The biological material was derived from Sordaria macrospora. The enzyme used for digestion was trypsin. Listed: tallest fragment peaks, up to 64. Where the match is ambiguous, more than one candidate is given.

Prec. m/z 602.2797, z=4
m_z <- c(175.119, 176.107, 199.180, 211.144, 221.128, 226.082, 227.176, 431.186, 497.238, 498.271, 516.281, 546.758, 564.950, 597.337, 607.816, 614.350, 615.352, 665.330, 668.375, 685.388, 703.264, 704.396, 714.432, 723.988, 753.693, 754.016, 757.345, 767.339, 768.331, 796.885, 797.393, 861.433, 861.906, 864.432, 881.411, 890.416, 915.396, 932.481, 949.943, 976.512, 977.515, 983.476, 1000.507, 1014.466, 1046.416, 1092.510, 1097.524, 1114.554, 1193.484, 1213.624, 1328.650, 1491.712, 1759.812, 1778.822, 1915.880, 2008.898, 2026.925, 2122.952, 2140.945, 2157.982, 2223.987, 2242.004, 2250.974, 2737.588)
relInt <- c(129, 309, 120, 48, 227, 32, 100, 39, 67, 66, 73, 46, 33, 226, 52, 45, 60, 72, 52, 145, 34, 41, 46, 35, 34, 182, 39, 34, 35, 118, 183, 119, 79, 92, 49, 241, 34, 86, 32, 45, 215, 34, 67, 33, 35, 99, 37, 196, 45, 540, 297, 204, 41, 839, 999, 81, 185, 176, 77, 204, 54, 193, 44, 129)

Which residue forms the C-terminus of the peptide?
R (arginine).

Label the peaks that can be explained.
y1 175.12
a2 221.13
y4 614.35
y5 685.39
y12^2 796.89
y12^2 isotope 797.39
b8 915.40
y7-NH3 983.48
y7 1000.51
y8-NH3 1097.52
y8 1114.55
b10 1193.48
y9 1213.62
y10 1328.65
y11 1491.71
y14 1778.82
y15 1915.88
y16-NH3 2026.93
y17-NH3 2140.95
y17 2157.98
y18-NH3 2242.00

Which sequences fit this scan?
1. FTNQHGETYDVNWEAPWRR	secure, 99%